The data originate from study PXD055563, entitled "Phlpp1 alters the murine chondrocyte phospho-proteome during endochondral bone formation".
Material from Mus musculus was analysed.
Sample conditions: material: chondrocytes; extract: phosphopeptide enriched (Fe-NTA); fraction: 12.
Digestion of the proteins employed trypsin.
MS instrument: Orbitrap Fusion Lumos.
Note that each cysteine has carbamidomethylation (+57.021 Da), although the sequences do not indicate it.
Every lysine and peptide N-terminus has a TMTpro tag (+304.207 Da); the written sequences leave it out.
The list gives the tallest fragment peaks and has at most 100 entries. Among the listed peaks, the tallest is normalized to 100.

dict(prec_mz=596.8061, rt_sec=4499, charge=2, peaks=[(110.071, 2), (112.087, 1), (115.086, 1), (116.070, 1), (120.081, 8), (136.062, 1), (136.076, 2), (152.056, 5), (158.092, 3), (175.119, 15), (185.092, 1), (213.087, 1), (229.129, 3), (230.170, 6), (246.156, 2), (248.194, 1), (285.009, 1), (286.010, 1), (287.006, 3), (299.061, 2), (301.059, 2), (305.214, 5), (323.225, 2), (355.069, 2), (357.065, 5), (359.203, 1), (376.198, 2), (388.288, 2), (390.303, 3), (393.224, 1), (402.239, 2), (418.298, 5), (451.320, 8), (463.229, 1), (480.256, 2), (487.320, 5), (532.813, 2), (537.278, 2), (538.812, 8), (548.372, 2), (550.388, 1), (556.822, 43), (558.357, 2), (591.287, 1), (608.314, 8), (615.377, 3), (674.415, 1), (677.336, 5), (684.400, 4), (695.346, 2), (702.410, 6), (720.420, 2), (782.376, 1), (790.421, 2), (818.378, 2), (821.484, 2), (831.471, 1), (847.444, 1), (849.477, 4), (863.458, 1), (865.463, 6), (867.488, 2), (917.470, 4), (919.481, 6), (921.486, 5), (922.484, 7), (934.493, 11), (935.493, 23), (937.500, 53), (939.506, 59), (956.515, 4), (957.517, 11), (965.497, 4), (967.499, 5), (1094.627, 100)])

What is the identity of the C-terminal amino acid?
R, arginine.

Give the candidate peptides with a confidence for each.
LS(+79.97)AGSFAR
Probability correct: 99%

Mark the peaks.
112.087 = imm. R-NH3; 120.081 = imm. F; 158.092 = y1-NH3; 175.119 = y1; 229.129 = y2-NH3; 246.156 = y2; 305.214 = tag ion; 376.198 = y3-NH3; 390.303 = a1; 393.224 = y3; 418.298 = b1; 463.229 = y4-NH3; 480.256 = y4; 487.320 = b2-H3PO4; 537.278 = y5; 558.357 = b3-H3PO4; 591.287 = y6-NH3; 608.314 = y6; 615.377 = b4-H3PO4; 677.336 = y7-H3PO4; 695.346 = b4-H2O; 702.410 = b5-H3PO4; 782.376 = b5-H2O; 849.477 = b6-H3PO4

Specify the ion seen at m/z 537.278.
m/z: 537.278 | Ion: y5 | Description: the last 5 residues (GSFAR), charge 1+